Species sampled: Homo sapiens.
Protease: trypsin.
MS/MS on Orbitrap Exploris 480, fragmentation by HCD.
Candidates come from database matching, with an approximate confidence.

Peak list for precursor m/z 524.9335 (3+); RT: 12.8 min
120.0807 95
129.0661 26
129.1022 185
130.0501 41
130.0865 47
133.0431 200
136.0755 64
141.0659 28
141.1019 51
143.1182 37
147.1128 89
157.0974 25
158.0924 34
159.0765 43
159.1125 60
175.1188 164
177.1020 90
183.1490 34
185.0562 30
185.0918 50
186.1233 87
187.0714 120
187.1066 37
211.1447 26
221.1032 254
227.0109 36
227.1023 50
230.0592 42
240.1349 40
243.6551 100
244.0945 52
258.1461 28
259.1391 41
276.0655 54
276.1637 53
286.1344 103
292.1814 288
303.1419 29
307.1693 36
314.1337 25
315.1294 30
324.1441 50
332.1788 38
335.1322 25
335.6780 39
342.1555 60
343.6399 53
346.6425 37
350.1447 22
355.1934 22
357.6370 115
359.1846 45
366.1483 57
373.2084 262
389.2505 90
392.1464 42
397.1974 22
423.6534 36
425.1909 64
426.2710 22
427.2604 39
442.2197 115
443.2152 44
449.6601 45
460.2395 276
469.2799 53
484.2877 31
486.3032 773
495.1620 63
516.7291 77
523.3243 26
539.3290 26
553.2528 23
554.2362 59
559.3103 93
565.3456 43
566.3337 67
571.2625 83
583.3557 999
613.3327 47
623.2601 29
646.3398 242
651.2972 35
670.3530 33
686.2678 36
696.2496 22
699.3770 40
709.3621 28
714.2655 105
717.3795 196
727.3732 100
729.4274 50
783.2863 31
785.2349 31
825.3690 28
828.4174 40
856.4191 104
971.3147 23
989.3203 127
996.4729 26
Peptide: K[Carbamidomethyl]LGAGEGGEASVSPEK
Assignment confidence: about even
Not ruled out: [Carbamidomethyl]-KLGAGEGGEASVSPEK (less likely)
Taxon: Homo sapiens | Precursor neutral mass: 1571.779 Da
Interpreted peaks, taking the likeliest candidate: 129.1022 -> y1-H2O, 130.0865 -> y1-NH3, 141.1019 -> b2-H2O++, 147.1128 -> y1, 187.1066 -> y3++, 244.0945 -> internal GEG, 258.1461 -> y2-H2O, 307.1693 -> b6++, 314.1337 -> internal SPE, 315.1294 -> internal GAGE, 335.6780 -> b7++, 355.1934 -> y3-H2O, 373.2084 -> y3, 443.2152 -> y4-NH3, 460.2395 -> y4, 484.2877 -> b5, 559.3103 -> y5, 613.3327 -> b6, 646.3398 -> y6, 670.3530 -> b7, 699.3770 -> a8, 709.3621 -> b8-H2O, 717.3795 -> y7, 727.3732 -> b8, 828.4174 -> y8-H2O, 856.4191 -> b9, 996.4729 -> b11-H2O